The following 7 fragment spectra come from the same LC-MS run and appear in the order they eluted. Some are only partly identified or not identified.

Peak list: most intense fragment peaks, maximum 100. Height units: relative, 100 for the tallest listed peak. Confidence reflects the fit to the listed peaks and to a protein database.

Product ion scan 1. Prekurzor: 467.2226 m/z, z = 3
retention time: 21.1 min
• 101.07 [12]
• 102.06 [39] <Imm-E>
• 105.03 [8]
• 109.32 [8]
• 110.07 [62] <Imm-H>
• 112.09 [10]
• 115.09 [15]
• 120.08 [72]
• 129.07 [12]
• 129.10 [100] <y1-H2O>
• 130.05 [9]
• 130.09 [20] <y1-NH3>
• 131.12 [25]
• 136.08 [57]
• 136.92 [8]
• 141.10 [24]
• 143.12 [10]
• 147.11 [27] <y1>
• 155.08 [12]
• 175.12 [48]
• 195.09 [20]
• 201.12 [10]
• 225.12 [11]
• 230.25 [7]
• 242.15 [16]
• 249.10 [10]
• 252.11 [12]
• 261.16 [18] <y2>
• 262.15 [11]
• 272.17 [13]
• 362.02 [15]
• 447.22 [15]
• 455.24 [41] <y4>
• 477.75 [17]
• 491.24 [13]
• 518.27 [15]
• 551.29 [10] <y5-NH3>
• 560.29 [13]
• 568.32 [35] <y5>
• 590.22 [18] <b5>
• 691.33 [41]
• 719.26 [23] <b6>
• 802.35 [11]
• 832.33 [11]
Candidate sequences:
  KGDEC(cam)ELLGHNK, 0.85

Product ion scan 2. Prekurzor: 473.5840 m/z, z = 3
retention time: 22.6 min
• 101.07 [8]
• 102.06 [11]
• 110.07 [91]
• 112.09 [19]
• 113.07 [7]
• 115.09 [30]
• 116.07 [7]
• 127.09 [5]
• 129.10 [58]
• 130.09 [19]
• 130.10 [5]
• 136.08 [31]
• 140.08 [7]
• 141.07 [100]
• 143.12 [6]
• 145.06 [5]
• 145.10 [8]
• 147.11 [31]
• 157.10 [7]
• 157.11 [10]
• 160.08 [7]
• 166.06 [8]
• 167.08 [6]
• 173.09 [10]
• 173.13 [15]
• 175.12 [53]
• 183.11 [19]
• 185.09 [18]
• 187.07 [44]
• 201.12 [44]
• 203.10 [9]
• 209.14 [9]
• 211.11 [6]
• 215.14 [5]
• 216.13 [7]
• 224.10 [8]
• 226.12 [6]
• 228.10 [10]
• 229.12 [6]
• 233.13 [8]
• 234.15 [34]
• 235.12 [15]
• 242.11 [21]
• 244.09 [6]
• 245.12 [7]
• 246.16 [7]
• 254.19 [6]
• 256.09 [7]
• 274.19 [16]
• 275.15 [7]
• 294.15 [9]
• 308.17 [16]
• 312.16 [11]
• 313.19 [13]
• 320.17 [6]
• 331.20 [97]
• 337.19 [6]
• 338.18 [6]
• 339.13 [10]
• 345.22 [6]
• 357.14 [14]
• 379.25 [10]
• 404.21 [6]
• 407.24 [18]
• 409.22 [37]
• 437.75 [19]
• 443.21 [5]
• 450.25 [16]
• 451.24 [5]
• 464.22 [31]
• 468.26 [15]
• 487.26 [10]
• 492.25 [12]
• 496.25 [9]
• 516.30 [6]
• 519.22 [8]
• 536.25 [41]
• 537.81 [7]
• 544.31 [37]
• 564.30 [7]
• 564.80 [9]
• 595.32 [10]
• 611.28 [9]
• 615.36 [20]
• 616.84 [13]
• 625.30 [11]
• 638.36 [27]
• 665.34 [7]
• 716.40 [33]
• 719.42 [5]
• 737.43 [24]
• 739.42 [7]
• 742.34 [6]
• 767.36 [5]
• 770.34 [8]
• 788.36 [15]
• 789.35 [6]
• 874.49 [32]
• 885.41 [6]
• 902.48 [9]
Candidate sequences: no peptide assigned

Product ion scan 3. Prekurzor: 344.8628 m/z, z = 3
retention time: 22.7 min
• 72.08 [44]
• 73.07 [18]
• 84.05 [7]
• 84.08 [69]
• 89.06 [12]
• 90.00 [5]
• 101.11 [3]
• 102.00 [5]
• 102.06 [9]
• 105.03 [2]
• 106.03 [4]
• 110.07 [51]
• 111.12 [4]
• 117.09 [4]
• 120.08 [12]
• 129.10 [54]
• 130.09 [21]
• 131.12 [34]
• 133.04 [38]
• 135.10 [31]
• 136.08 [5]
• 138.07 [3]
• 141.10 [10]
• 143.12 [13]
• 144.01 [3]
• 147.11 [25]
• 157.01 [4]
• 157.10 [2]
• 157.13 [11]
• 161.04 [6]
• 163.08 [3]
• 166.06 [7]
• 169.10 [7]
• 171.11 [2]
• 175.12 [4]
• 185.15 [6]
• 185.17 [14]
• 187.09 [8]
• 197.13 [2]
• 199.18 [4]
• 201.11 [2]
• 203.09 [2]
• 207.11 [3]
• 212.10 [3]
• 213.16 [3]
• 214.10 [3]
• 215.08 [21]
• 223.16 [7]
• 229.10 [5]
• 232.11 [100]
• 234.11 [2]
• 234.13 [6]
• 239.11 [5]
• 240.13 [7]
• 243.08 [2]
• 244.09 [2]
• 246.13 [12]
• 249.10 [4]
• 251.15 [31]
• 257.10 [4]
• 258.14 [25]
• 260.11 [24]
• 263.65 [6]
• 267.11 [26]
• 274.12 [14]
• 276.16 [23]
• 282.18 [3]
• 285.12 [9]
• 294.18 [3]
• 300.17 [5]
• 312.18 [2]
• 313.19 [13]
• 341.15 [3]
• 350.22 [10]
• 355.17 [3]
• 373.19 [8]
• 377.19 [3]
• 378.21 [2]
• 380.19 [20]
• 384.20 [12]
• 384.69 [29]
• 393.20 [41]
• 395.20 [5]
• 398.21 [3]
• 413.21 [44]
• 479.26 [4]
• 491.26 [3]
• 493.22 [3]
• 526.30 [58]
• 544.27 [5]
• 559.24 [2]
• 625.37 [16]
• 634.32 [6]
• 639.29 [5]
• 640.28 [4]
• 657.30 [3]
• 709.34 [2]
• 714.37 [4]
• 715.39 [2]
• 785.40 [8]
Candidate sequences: no peptide assigned

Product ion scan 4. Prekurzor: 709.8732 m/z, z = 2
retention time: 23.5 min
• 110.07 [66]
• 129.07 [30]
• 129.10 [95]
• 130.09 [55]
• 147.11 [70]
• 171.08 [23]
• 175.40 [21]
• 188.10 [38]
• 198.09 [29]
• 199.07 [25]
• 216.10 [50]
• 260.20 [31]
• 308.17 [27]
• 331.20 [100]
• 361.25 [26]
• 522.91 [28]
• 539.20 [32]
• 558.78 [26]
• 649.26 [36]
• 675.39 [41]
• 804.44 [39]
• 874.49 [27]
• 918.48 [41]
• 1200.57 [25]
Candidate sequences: no confident match

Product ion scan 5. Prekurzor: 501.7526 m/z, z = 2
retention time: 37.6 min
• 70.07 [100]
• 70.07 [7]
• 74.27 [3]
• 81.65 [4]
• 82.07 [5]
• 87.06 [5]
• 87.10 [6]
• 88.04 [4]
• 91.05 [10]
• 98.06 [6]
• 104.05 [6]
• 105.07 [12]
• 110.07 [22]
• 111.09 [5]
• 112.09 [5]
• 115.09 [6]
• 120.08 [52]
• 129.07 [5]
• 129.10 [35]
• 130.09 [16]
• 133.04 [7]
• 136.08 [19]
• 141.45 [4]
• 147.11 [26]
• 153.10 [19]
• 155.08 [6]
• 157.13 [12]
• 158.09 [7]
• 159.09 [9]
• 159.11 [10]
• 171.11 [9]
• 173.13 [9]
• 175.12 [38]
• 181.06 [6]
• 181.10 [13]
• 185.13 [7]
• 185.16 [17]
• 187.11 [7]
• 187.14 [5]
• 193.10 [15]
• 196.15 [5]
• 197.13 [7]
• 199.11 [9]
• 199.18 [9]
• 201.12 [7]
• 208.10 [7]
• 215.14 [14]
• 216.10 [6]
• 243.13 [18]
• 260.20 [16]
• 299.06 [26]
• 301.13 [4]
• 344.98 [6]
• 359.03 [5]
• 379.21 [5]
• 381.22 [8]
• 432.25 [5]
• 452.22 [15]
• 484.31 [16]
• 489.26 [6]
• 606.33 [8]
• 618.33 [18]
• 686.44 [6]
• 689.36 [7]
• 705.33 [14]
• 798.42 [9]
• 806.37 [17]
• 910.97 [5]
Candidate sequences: not identified

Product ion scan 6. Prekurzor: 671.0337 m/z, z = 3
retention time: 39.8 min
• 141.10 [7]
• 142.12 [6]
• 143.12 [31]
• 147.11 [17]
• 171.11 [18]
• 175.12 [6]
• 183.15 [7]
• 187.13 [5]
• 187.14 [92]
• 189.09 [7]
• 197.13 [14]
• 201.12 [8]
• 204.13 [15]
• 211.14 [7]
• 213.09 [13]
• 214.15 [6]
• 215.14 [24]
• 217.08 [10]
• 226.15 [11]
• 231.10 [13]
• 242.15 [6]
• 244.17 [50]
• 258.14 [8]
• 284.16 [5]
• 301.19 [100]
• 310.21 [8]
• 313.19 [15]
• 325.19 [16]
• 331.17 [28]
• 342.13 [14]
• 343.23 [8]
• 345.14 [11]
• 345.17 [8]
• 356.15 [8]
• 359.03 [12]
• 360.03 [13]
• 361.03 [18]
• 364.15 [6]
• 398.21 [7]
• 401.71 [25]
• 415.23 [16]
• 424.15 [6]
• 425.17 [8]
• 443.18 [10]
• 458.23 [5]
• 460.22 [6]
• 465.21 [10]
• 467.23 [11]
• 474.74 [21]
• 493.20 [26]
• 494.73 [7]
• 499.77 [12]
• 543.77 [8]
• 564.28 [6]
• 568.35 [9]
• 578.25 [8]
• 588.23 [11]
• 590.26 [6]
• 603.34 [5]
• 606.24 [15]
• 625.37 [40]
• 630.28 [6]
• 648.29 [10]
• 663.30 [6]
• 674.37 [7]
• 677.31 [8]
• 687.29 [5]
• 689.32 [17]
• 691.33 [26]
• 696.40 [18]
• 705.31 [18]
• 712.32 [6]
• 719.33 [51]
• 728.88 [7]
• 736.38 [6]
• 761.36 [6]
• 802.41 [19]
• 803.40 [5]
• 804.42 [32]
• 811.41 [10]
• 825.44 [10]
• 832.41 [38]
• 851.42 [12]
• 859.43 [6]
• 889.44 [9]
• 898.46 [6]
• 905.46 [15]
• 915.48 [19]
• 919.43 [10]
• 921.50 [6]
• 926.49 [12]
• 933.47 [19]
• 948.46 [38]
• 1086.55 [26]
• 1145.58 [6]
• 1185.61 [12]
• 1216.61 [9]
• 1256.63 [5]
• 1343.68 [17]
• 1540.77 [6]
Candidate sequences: no peptide assigned

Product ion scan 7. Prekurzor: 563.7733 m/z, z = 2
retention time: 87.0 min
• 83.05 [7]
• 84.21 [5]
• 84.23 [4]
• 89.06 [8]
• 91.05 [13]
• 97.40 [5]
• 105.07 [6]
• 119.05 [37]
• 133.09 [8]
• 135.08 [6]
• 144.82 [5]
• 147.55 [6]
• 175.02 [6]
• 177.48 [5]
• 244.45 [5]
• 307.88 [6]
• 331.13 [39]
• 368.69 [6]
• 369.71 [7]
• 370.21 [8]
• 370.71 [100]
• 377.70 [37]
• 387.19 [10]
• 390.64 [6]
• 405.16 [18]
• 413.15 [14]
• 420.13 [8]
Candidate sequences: unassigned

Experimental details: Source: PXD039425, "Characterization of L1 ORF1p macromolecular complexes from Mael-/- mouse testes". The sample was taken from Mus musculus. Sample details: strain: C57BL/6; material: testis extract; genotype: Mael knockout; time: 3 months of age; treatment: anti-ORF1p immunoprecipitation; rnase treatment: RNase A, T1 and I. Digestion: trypsin. The instrument was Q Exactive, and the fragmentation method was HCD.